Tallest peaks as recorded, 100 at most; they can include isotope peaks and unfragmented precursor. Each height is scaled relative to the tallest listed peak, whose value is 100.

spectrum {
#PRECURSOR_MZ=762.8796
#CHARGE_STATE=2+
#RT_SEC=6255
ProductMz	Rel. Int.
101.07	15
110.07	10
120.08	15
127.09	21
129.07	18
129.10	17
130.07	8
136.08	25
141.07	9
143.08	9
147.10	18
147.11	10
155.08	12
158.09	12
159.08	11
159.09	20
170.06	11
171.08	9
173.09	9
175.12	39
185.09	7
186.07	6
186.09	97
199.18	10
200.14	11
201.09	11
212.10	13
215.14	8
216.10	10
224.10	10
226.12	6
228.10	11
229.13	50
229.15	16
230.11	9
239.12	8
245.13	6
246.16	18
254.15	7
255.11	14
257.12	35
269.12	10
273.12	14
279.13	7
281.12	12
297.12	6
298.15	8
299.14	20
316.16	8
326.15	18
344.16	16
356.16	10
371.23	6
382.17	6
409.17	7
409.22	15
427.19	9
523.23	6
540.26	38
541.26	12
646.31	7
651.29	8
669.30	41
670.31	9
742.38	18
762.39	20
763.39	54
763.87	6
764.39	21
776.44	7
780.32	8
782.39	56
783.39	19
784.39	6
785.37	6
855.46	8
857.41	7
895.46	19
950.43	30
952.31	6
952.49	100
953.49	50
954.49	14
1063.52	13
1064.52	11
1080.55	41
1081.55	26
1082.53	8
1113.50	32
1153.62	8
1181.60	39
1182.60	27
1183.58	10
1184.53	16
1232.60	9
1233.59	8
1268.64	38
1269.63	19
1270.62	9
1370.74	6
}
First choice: AGGASTQGLLEMYAR
Probability correct: 0.99
Lower-ranked matches: none close
Modifications: none | Mass error: +2.9 ppm | Cleavages seen: 13 of 14 | From protein: Cilia- and flagella-associated protein 46 (CFAP46, A8ICS9) | Position in protein: 878-892 | Measured neutral mass: 1523.745 Da | Residues the ladder does not order: A1-G2
Labelled peaks:
mz,ion
952.49,y8
186.09,b3
782.39,y6
953.49,y8 13C
229.13,y2-NH3
669.30,y5
1080.55,y9
1181.60,y10
175.12,y1
1268.64,y11
540.26,y4
257.12,b4
1182.60,y10 13C
1081.55,y9 13C
136.08,Y immonium
783.39,y6 13C
895.46,y7
246.16,y2
326.15,b5-H2O
129.07,b2
344.16,b5
101.07,a2
409.22,y3
273.12,internal GGAS
954.49,y8 13C2
1063.52,y9-NH3
212.10,internal TQ-H2O
541.26,y4 13C
158.09,a3
159.08,internal AS
1064.52,y9-NH3 13C
216.10,internal GAS
141.07,internal AS-H2O
230.11,internal TQ
427.19,b6-H2O
316.16,a5
651.29,y5-H2O
239.12,b4-H2O
784.39,y6 13C2

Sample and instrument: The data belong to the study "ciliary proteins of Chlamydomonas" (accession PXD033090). Organism: Chlamydomonas reinhardtii. Sample details: strain: 21gr (CC-1690, mt+); genotype: wild type; material: cilia. Enzyme used for proteolysis: trypsin. Instrument: Q Exactive HF; fragmentation: HCD.